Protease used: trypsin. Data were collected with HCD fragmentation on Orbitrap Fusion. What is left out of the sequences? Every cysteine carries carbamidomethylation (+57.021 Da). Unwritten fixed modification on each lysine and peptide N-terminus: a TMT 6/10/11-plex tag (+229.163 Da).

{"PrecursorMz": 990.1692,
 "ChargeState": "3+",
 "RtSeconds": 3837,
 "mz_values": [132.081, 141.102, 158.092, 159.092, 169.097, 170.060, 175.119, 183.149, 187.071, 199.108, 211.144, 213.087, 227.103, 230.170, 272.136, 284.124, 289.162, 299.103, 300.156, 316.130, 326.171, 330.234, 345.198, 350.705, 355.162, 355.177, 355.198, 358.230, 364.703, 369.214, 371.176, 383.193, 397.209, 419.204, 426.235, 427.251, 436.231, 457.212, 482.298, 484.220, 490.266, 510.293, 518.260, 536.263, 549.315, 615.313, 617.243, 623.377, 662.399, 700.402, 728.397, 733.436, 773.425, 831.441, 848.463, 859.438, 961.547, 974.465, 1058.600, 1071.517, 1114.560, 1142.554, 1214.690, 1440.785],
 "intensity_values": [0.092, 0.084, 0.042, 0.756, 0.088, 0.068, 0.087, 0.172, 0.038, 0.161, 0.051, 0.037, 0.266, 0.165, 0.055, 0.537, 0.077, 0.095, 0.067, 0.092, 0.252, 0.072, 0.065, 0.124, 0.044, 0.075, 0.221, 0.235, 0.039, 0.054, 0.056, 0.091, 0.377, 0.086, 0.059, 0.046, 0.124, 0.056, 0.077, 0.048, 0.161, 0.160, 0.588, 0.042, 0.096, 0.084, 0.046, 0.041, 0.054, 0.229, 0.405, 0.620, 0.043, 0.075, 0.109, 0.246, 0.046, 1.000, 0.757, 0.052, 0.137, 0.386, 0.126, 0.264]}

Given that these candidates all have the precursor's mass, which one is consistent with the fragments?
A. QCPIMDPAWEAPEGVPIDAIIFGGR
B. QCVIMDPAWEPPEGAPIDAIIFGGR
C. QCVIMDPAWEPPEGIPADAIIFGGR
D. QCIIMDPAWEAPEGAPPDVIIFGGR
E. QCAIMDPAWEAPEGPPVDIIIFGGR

A, peptide QCPIMDPAWEAPEGVPIDAIIFGGR.

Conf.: confident
Peak annotations: 974.465 is b6, 1058.600 is y10, 159.092 is imm W, 733.436 is y7, 518.260 is b2, 284.124 is internal DPA, 728.397 is b4, 1142.554 is b8, 397.209 is internal PIDA, 227.103 is internal PE, 1440.785 is y14, 326.171 is internal PID, 859.438 is b5, 358.230 is b1, 700.402 is a4, 183.149 is internal PI-CO, 230.170 is cleaved tag, 199.108 is internal PE-CO, 490.266 is a2, 510.293 is internal PIDAI, 1114.560 is a8, 1214.690 is y12, 436.231 is y4, 848.463 is y8, 549.315 is y5, 316.130 is internal WE, 383.193 is internal PEGV, 169.097 is internal PA, 175.119 is y1, 419.204 is y4-NH3, 615.313 is b3, 141.102 is internal PA-CO, 289.162 is y3, 355.177 is internal PAW, 831.441 is y8-NH3, 330.234 is a1, 300.156 is internal IDA, 371.176 is internal CPI, 457.212 is internal PIMD, 272.136 is y3-NH3, 662.399 is y6, 1071.517 is b7, 211.144 is internal PI, 484.220 is internal PAWE, 961.547 is y9, 355.162 is internal APEG, 158.092 is y1-NH3, 623.377 is internal PIDAII, 187.071 is internal EG, 213.087 is internal DP